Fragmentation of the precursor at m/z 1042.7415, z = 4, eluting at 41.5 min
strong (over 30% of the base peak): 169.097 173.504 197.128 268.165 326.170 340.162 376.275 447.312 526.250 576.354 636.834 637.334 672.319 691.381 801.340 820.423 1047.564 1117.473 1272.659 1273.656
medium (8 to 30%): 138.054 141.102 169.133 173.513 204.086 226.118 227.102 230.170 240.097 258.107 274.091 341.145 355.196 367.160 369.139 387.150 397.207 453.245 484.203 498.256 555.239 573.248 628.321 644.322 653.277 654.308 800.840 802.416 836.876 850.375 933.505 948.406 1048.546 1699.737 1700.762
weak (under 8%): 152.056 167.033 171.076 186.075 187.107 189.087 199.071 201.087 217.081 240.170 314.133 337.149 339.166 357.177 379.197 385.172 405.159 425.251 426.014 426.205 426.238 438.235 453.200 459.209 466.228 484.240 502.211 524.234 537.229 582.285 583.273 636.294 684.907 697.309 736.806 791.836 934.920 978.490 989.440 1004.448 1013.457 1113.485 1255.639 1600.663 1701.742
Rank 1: STSEPAVPPEEAEPHTEPEEQVPVEAEPQNIEDEAK(tmt) - 90%
Modifications: a TMT 6/10/11-plex tag on K36
Elemental formula: C175[13C]4H276N43[15N]O70
Monoisotopic mass: 4166.9494 Da
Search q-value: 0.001
From protein: Aspartyl/asparaginyl beta-hydroxylase (ASPH, Q12797)
Organism: Homo sapiens
Order taken from the database: S1-T2, S3-E4, P8-E27, P28-N30
Fragment ions: b2-H2O (171.076), b2 (189.087), whole tag (230.170), b3-H2O (258.107), internal-PAV (268.165), internal-SEP (314.133), internal-PVE (326.170), internal-EQV-H2O (339.166), internal-PQN (340.162), internal-EQV (357.177), y1 (376.275), internal-SEPA (385.172), b4-H2O (387.150), internal-EPAV (397.207), b4 (405.159), y2 (447.312), internal-PPEE (453.200), internal-PQNI (453.245), b5-H2O (484.203), b5 (502.211), internal-PPEEA (524.234), internal-PVEAE (526.250), b6-H2O (555.239), b6 (573.248), y3 (576.354), internal-PQNIE (582.285), internal-PEEQV (583.273), y9-NH3 2+ (628.321), y9 2+ (636.834), y9 2+ M+1 (637.334), a7 (644.322), internal-PPEEAE (653.277), b7-H2O (654.308), b7 (672.319), y4 (691.381), internal-PQNIED (697.309), y5-H2O (802.416), y5 (820.423), y6 (933.505), y9-NH3 (1255.639), y9 (1272.659), y9 M+1 (1273.656)

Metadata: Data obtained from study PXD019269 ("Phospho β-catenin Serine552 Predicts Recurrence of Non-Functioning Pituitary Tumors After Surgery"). Source species: Homo sapiens. Experimental condition: material: pituitary tumour tissue; clinical group: non-functioning pituitary tumour; extract: TiO2 phosphopeptide enrichment; tmt channels: non-invasive/non-recurrent (126), invasive (127, 129), recurrent (130); fraction: bRPLC fraction 4. The proteins underwent trypsin digestion. The fragmentation method was HCD, and the measurements were made on LTQ Orbitrap.